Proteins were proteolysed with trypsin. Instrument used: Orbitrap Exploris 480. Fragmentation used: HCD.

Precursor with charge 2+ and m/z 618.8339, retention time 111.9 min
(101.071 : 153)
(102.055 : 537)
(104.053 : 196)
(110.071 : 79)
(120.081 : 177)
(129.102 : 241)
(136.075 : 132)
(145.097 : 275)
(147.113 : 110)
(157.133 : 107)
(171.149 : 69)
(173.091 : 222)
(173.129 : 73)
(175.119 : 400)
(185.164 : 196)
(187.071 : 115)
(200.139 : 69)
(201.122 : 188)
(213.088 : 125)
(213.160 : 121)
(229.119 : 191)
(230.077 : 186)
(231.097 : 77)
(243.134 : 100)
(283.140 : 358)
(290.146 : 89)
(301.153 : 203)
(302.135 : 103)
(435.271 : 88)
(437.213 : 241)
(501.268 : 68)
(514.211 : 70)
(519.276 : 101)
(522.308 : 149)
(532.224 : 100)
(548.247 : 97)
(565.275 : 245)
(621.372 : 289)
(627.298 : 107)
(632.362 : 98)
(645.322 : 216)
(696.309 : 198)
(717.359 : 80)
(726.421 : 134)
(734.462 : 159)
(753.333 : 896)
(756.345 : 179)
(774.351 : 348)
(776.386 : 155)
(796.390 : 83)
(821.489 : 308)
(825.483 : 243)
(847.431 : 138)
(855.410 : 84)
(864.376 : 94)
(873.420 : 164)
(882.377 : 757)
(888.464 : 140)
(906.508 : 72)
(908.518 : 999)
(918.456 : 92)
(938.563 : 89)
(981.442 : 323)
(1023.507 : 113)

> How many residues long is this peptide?
It has 12 residues.

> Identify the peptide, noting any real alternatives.
GDGVSSIVSFLR (99%)

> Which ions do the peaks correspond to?
y1 at 175.12 | y3 at 435.27 | y4 at 522.31 | y5 at 621.37 | y6 at 734.46 | y7 at 821.49 | y8 at 908.52 | b3 at 230.08 | imm. F at 120.08
Another precursor seems to contribute: TAETELEVVEGMQFDR (3+), giving b2 at 173.09 | y2 at 290.15 | b3 at 302.14 | y3 at 437.21 | b5 at 532.22 | y4 at 565.28 | y5 at 696.31 | y6 at 753.33 | b7 at 774.35 | b8 at 873.42 | y7 at 882.38 | y8 at 981.44